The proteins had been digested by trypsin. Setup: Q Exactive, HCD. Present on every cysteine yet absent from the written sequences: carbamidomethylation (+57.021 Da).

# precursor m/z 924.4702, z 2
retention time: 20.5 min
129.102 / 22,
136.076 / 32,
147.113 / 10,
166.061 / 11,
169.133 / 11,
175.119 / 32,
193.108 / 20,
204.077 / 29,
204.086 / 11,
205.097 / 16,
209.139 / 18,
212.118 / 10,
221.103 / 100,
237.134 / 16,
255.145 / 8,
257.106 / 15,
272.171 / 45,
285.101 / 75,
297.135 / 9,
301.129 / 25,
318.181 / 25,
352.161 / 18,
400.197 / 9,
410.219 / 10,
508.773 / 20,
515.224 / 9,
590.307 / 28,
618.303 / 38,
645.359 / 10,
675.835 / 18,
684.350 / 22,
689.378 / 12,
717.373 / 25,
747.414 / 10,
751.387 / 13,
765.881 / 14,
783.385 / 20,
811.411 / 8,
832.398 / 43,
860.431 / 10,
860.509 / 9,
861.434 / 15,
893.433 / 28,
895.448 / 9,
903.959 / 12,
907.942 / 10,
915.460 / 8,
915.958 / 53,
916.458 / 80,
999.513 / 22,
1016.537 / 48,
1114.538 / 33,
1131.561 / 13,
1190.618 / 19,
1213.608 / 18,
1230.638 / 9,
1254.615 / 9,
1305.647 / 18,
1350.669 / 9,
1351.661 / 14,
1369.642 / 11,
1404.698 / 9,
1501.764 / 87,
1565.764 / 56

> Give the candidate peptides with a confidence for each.
FGLYHVDFNNVNRPR
Assignment confidence: 99%

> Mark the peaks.
- 175.119: y1 +R
- 272.171: y2 +P
- 1016.537: y8
- 508.773: y8++
- 1131.561: y9 +D
- 1230.638: y10 +V
- 684.350: y11++ +H
- 765.881: y12++ +Y
- 205.097: b2 +FG
- 318.181: b3 +L
- 618.303: b5 +YH
- 717.373: b6 +V
- 832.398: b7 +D
- 255.145: y2-NH3
- 999.513: y8-NH3
- 1114.538: y9-NH3
- 1213.608: y10-NH3
- 1350.669: y11-NH3
- 675.835: y11-NH3++
- 590.307: a5
- 689.378: a6
- 915.460: parent-H2O++
- 915.958: parent-NH3++
- 352.161: int(HVD)
- 400.197: int(YHV)
- 515.224: int(YHVD)
- 136.076: imm. Y
- 916.458: parent-NH3++ M+1
- 1351.661: y11-NH3 M+1

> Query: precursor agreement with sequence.
Against the calculated m/z of 924.4686, the error is +1.7 ppm.

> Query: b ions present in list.
b2, b3, b5, b6 and b7.

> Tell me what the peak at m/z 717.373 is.
The peak at m/z 717.373 is b6: the first 6 residues (FGLYHV), charge 1+.